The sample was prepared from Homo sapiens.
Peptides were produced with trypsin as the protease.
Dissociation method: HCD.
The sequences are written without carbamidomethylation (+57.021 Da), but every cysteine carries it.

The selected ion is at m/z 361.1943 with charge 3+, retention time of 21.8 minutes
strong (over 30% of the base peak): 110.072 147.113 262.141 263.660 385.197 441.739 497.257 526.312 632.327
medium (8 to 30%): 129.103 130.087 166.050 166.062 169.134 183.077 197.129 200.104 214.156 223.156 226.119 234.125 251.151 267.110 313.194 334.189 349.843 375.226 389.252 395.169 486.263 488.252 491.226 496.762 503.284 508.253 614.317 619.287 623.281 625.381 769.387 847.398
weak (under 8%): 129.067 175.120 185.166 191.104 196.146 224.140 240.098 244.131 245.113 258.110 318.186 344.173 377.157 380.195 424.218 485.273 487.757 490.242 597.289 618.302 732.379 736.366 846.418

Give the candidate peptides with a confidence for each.
  AQIHQ[Deamidated]QIDK (near certain)

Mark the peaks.
* 147.113 = y1+
* 262.141 = y2+
* 375.226 = y3+
* 503.284 = y4+
* 632.327 = y5+
* 769.387 = y6+
* 385.197 = y6++
* 441.739 = y7++
* 200.104 = b2+
* 129.103 = y1-H2O+
* 130.087 = y1-NH3+
* 244.131 = y2-H2O+
* 245.113 = y2-NH3+
* 485.273 = y4-H2O+
* 486.263 = y4-NH3+
* 614.317 = y5-H2O+
* 496.762 = y8-H2O++
* 497.257 = y8-NH3++
* 183.077 = b2-NH3+
* 223.156 = int(IH-CO)
* 251.151 = int(IH)
* 258.110 = int(Q[Deamidated]Q)
* 267.110 = int(HQ[Deamidated])
* 380.195 = int(IHQ[Deamidated])
* 395.169 = int(HQ[Deamidated]Q)
* 508.253 = int(QIHQ[Deamidated])
* 110.072 = Imm-H

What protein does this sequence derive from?
Rhophilin-1 (RHPN1, Q8TCX5), residues 38 to 46.

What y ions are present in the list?
y1, y2, y3, y4, y5, y6 and y7.

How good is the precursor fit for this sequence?
By calculation the m/z is 361.1927, which means an error of +4.3 ppm.